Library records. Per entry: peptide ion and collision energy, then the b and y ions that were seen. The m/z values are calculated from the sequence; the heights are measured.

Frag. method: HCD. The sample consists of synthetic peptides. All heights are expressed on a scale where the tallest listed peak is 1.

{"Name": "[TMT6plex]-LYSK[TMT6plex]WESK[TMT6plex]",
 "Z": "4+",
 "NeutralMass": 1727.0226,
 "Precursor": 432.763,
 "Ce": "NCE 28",
 "ions": [[463.308, 1.00, "y2"], [475.807, 0.86, "b4 2+"], [592.350, 0.43, "y3"], [611.863, 0.36, "y6 2+"], [506.318, 0.29, "b2"], [568.847, 0.23, "b5 2+"], [376.276, 0.22, "y1"], [778.430, 0.19, "y4"], [568.347, 0.15, "y5 2+"], [593.350, 0.11, "b3"], [232.158, 0.04, "y2 2+"], [633.368, 0.04, "b6 2+"], [389.718, 0.03, "y4 2+"]]}

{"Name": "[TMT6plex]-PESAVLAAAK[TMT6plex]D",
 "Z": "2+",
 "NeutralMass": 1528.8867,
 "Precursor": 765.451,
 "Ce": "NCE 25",
 "ions": [[698.932, 1.00, "b10 2+"], [817.498, 0.30, "y6"], [713.403, 0.29, "b5"], [456.266, 0.28, "b2"], [704.414, 0.28, "y5"], [826.487, 0.26, "b6"], [633.377, 0.22, "y4"], [897.524, 0.21, "b7"], [614.335, 0.16, "b4"], [1074.636, 0.15, "y9"], [562.340, 0.14, "y3"], [968.561, 0.12, "b8"], [916.567, 0.11, "y7"], [491.303, 0.10, "y2"], [543.298, 0.09, "b3"], [1039.599, 0.08, "b9"], [987.604, 0.06, "y8"]]}

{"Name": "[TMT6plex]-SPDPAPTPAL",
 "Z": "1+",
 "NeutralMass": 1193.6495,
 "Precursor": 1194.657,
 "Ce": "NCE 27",
 "ions": [[529.282, 1.00, "b3"], [697.372, 0.41, "b5"], [878.462, 0.28, "y9"], [895.472, 0.25, "b7"], [666.382, 0.18, "y7"], [498.292, 0.11, "y5"], [1063.562, 0.09, "b9"], [317.202, 0.07, "b1"], [300.192, 0.06, "y3"], [626.335, 0.02, "b4"], [794.425, 0.02, "b6"], [781.409, 0.01, "y8"]]}

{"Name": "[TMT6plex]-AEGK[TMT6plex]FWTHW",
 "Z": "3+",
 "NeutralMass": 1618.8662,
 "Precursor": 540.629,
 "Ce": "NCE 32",
 "ions": [[639.866, 1.00, "b7 2+"], [589.342, 0.38, "b6 2+"], [496.302, 0.21, "b5 2+"], [342.156, 0.20, "y2"], [708.395, 0.19, "b8 2+"], [205.097, 0.08, "y1"], [422.768, 0.07, "b4 2+"], [443.204, 0.03, "y3"], [301.207, 0.02, "b1"], [430.250, 0.02, "b2"], [1278.725, 0.01, "b7"]]}

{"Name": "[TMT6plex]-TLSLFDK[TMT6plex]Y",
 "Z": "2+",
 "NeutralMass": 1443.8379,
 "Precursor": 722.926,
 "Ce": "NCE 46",
 "ions": [[531.334, 1.00, "b3"], [331.218, 0.98, "b1"], [539.339, 0.69, "y2"], [444.302, 0.54, "b2"], [906.513, 0.29, "b6"], [644.418, 0.28, "b4"], [801.434, 0.16, "y4"], [654.366, 0.14, "y3"], [1001.551, 0.09, "y6"], [791.486, 0.08, "b5"], [914.518, 0.08, "y5"], [1114.635, 0.03, "y7"]]}

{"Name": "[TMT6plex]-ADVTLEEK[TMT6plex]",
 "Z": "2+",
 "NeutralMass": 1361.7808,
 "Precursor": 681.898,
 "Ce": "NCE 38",
 "ions": [[416.234, 1.00, "b2"], [376.276, 0.35, "y1"], [616.350, 0.34, "b4"], [505.318, 0.28, "y2"], [515.303, 0.27, "b3"], [634.361, 0.21, "y3"], [301.207, 0.20, "b1"], [858.477, 0.19, "b6"], [729.434, 0.17, "b5"], [848.493, 0.16, "y5"], [747.445, 0.13, "y4"], [947.561, 0.13, "y6"], [987.520, 0.08, "b7"], [1062.588, 0.06, "y7"]]}

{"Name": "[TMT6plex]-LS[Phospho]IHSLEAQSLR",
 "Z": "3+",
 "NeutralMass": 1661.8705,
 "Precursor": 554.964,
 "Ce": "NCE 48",
 "ions": [[175.119, 1.00, "y1"], [375.235, 0.66, "y3"], [343.254, 0.56, "b1"], [574.331, 0.49, "y5"], [703.373, 0.33, "y6"], [903.489, 0.30, "y8"], [816.457, 0.19, "y7"], [288.203, 0.14, "y2"], [503.294, 0.12, "y4"], [380.701, 0.09, "b4 2+"], [510.253, 0.06, "b2"], [424.217, 0.05, "b5 2+"], [1040.548, 0.02, "y9"], [545.281, 0.01, "b7 2+"]]}

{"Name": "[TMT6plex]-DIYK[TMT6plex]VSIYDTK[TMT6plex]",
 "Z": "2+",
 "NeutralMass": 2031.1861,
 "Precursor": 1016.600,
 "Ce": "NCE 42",
 "ions": [[345.197, 1.00, "b1"], [477.323, 0.76, "y2"], [458.281, 0.43, "b2"], [978.602, 0.33, "b4"], [621.345, 0.30, "b3"], [376.276, 0.29, "y1"], [755.414, 0.14, "y4"], [955.530, 0.13, "y6"], [592.350, 0.12, "y3"], [1077.671, 0.12, "b5"], [1164.703, 0.08, "b6"], [1054.598, 0.07, "y7"], [582.855, 0.05, "b6 2+"], [868.498, 0.05, "y5"], [1555.877, 0.03, "b9"], [778.442, 0.02, "b9 2+"], [1277.787, 0.02, "b7"]]}

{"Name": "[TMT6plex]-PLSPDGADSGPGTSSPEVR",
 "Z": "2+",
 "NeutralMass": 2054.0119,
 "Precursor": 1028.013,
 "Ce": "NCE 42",
 "ions": [[440.307, 1.00, "b2"], [274.187, 0.99, "y2"], [175.119, 0.81, "y1"], [527.339, 0.71, "b3"], [1073.522, 0.63, "y11"], [500.283, 0.33, "y4"], [739.419, 0.30, "b5"], [1316.608, 0.27, "y14"], [327.223, 0.14, "b1"], [982.504, 0.14, "b8"], [587.315, 0.12, "y5"], [929.469, 0.10, "y9"], [986.490, 0.10, "y10"], [674.347, 0.09, "y6"], [1126.558, 0.08, "b10"], [796.440, 0.07, "b6"], [1528.687, 0.06, "y16"], [867.477, 0.05, "b7"], [1069.536, 0.04, "b9"], [1188.549, 0.04, "y12"], [775.394, 0.03, "y7"], [403.230, 0.02, "y3"], [832.416, 0.02, "y8"], [1280.632, 0.02, "b12"], [1431.635, 0.02, "y15"], [1259.586, 0.01, "y13"]]}

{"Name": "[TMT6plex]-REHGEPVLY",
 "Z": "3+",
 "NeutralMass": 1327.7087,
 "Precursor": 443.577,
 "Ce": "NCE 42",
 "ions": [[468.248, 1.00, "b6 2+"], [419.722, 0.68, "b5 2+"], [182.081, 0.36, "y1"], [838.437, 0.24, "b5"], [355.201, 0.22, "b4 2+"], [326.690, 0.15, "b3 2+"], [386.271, 0.08, "b1"], [709.394, 0.07, "b4"], [515.314, 0.06, "b2"], [295.165, 0.05, "y2"], [517.783, 0.04, "b7 2+"], [652.373, 0.04, "b3"], [258.161, 0.03, "b2 2+"], [193.639, 0.02, "b1 2+"]]}